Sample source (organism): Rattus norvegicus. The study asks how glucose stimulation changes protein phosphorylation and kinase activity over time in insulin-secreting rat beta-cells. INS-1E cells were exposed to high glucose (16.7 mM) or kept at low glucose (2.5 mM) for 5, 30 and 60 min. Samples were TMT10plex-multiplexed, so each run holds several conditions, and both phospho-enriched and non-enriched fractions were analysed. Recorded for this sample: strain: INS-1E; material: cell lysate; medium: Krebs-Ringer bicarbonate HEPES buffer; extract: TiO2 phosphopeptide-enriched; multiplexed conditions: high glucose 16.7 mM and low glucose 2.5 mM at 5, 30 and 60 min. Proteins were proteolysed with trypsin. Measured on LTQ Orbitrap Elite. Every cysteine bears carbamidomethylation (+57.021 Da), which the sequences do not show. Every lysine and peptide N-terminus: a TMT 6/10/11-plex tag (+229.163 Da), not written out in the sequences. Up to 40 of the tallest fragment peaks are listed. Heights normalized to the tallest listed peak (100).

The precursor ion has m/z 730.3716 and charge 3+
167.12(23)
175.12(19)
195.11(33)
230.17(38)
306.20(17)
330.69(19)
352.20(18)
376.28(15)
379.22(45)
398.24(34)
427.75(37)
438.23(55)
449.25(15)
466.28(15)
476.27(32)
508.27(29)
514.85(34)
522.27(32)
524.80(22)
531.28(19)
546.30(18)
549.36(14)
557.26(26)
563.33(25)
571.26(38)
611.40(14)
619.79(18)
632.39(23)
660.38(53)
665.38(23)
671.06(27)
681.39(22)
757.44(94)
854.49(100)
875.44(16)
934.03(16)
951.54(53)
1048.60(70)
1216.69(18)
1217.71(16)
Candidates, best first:
1. RRS(ph)PS(ph)PAPPPPPPPPPR (99%)
Modifications: phosphorylation on S3 and phosphorylation on S5 | Chemical formula: C90[13C]4H152N27[15N]O28P2 | Mass error: +0.9 ppm | Matched intensity: 76% | From protein: Serine and arginine repetitive matrix 1 (Srrm1, F7FND9) | Organism: Rattus norvegicus | Observed mass: 2188.093 Da | Residues whose order the peaks leave open: R1-S5, P6-A7
What each peak is:
175.12 → y1
466.28 → y4
563.33 → y5
660.38 → y6
330.69 → y6²⁺
757.44 → y7
379.22 → y7²⁺
854.49 → y8
427.75 → y8²⁺
951.54 → y9
476.27 → y9²⁺
1048.60 → y10
524.80 → y10²⁺
1216.69 → y12
571.26 → b7²⁺
619.79 → b8²⁺
352.20 → y3-NH3
449.25 → y4-NH3
546.30 → y5-NH3
611.40 → b3-H3PO4
306.20 → b3-H3PO4²⁺
875.44 → b5-H3PO4
438.23 → b5-H3PO4²⁺
522.27 → b7-H3PO4²⁺
167.12 → internal PP-CO
195.11 → internal PP
230.17 → cleaved tag